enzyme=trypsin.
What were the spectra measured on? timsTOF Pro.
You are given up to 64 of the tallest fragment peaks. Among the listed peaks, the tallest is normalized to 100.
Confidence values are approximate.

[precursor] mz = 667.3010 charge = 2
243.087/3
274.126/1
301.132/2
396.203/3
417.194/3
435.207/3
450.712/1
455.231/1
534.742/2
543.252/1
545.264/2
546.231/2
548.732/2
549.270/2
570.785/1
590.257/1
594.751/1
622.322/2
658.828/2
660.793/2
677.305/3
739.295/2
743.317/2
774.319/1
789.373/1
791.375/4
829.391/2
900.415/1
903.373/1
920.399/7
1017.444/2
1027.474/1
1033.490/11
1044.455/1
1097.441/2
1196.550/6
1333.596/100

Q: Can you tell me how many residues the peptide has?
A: It contains 10 residues.

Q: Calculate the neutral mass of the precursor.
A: Subtract 1.00728 from the m/z and multiply the result by 2: 1332.587 Da.

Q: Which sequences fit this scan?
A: HYIENNQQC(+57.02)K - almost certain, 99%

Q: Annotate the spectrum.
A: b2+ at 301.132, b3-H2O+ at 396.203, y3-H2O+ at 417.194, y3+ at 435.207, b4+ at 543.252, y4-NH3+ at 546.231, y9-NH3++ at 590.257, y5+ at 677.305, y6-NH3+ at 774.319, y7-NH3+ at 903.373, y7+ at 920.399, b8+ at 1027.474, y8+ at 1033.490, y9+ at 1196.550

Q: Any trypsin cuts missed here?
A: The peptide contains none.

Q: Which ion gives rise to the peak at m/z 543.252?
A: That peak, m/z 543.252, is b4+: the first 4 residues (HYIE), charge 1+.